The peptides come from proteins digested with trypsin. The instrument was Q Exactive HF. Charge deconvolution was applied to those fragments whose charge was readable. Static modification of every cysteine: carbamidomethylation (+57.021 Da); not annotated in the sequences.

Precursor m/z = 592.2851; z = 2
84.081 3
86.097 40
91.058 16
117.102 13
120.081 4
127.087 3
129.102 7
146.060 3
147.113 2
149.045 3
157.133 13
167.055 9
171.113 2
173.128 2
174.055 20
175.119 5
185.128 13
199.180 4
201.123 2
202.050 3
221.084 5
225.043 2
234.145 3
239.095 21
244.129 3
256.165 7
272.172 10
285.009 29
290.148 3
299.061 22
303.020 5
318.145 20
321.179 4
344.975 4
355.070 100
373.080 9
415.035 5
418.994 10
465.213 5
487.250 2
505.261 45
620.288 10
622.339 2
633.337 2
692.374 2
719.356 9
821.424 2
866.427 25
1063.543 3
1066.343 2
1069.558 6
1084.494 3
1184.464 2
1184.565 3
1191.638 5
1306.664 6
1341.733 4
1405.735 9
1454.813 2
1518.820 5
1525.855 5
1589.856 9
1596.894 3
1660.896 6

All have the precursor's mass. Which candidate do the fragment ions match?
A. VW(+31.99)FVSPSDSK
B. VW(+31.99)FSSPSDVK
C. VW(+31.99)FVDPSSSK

Choice C (VW(+31.99)FVDPSSSK).

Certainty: 90%
Peak labels: 84.081 K-NH3 immonium, 120.081 F immonium, 129.102 y1-H2O, 147.113 y1, 234.145 y2, 244.129 y5-H2O++, 290.148 a2, 318.145 b2, 321.179 y3, 465.213 b3, 487.250 y5-H2O, 505.261 y5, 620.288 y6, 719.356 y7, 866.427 y8, 1084.494 y9